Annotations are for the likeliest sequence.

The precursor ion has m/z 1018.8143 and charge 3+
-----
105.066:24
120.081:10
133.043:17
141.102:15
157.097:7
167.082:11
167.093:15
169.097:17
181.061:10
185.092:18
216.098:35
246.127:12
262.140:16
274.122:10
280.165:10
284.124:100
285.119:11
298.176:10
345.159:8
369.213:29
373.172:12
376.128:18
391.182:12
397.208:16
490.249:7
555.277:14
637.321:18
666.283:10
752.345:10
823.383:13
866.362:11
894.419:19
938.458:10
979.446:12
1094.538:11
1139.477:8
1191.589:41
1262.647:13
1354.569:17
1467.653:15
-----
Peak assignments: [(262.14, "y2"), (391.18, "y3"), (490.25, "y4"), (637.32, "y5"), (752.35, "y6"), (823.38, "y7"), (894.42, "y8"), (1094.54, "y10"), (1191.59, "y11"), (216.10, "b2"), (376.13, "b3"), (1354.57, "b11"), (1467.65, "b12"), (373.17, "y3-H2O"), (280.17, "internal LPS-H2O"), (284.12, "internal PAD"), (298.18, "internal LPS"), (345.16, "internal C(+57.02)LA"), (369.21, "internal PSIA"), (397.21, "internal IPAD"), (555.28, "internal PSIAAD"), (120.08, "imm. F"), (133.04, "imm. C(cam)")]
Candidate: SQC(+57.02)LAEIEH(+57.02)DNIPADLPSIAADFVEDK
Conf.: low, 40%
Competing matches: SQC(+57.02)LAEIE(+57.02)HDNIPADLPSIAADFVEDK - very low, 10%; SQC(+57.02)LAE(+57.02)IEHDNIPADLPSIAADFVEDK - very low, 10%; SQC(+57.02)LAEIEHD(+57.02)NIPADLPSIAADFVEDK - very low, 10%; something else - very low, 30%

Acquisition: The sample comes from Rattus norvegicus. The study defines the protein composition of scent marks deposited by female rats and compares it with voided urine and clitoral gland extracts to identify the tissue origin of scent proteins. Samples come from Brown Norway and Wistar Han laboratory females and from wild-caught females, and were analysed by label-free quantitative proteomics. Recorded for this sample: method: nanoLC-MS/MS, data-dependent acquisition, label-free. Protease used: trypsin.